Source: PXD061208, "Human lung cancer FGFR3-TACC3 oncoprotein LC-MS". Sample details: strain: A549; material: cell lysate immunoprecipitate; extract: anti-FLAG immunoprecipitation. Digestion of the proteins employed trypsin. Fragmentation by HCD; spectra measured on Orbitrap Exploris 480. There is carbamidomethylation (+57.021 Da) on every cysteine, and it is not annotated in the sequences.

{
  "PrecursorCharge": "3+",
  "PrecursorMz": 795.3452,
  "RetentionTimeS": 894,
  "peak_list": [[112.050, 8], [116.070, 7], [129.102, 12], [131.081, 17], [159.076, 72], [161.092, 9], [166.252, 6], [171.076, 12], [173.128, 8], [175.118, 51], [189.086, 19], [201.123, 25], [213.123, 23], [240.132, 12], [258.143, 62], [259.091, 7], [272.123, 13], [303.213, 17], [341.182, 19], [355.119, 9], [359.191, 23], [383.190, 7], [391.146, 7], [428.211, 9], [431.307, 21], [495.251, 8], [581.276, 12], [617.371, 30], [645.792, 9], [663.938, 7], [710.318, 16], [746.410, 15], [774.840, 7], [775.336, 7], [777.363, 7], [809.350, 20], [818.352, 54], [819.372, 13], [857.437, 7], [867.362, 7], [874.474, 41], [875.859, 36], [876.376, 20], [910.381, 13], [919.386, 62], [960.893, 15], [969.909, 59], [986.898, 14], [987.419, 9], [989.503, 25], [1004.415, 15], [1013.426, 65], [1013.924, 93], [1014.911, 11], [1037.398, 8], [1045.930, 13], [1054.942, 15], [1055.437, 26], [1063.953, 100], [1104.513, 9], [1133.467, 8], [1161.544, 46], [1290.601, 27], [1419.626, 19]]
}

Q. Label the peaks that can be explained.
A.
1063.95	y19++
1013.92	y18++ M+1
159.08	b2
1013.43	y18++
919.39	y16++
258.14	b3
969.91	y17++
818.35	y14++
175.12	y1
1161.54	y10
874.47	y7
875.86	y15++
617.37	y5
1290.60	y11
1055.44	y19-NH3++
989.50	y8
201.12	VT internal
359.19	b4
431.31	y3
809.35	y14-H2O++
1419.63	y12
189.09	TS internal
341.18	b4-H2O
131.08	a2
303.21	y2
710.32	y12++
746.41	y6
1054.94	y19-H2O++
1004.42	y18-H2O++
960.89	y17-H2O++
910.38	y16-H2O++
171.08	TS-H2O internal
581.28	y10++
240.13	b3-H2O
428.21	b5-H2O
1104.51	y9
161.09	TS-CO internal
645.79	y11++
173.13	VT-CO internal
495.25	y8++
1133.47	y21-NH3++
391.15	STSD internal
775.34	y13++ M+1
857.44	y7-NH3
867.36	y15-NH3++
774.84	y13++
259.09	EE internal

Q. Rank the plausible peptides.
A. TGVTSTSDSEEEGDDQEGEKKR
Chance of being right: 99%
Lower-ranked matches: n/a